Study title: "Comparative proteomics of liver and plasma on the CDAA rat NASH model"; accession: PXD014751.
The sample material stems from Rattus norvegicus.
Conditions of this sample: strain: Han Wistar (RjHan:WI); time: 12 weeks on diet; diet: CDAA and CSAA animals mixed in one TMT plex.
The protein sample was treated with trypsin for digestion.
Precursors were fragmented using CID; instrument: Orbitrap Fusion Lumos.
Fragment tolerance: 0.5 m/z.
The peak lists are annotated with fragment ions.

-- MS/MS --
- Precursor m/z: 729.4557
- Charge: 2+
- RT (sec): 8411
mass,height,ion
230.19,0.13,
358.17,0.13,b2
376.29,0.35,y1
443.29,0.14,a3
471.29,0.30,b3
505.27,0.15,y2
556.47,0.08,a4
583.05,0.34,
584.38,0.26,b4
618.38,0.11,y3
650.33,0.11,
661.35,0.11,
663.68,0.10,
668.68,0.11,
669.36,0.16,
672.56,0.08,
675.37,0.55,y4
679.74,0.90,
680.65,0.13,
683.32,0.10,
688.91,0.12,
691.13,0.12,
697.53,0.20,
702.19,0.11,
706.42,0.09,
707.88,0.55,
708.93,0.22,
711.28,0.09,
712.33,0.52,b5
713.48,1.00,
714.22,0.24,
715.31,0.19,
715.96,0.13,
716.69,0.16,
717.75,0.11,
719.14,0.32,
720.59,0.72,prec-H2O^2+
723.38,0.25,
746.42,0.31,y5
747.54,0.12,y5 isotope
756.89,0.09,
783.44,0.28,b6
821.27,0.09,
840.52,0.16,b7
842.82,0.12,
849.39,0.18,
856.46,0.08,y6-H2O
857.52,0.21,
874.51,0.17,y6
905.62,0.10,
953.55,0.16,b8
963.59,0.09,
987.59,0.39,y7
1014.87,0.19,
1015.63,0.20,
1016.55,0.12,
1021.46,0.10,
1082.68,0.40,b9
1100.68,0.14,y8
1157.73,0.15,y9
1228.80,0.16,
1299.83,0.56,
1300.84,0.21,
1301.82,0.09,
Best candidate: (+229.16)-AGILQAGIEK(+229.16), 99%
Bonds covered: 9 of 9; Protein: Quinone oxidoreductase (Cryz, Q6AYT0); Protein's organism: Rattus norvegicus; Neutral mass: 1456.897 Da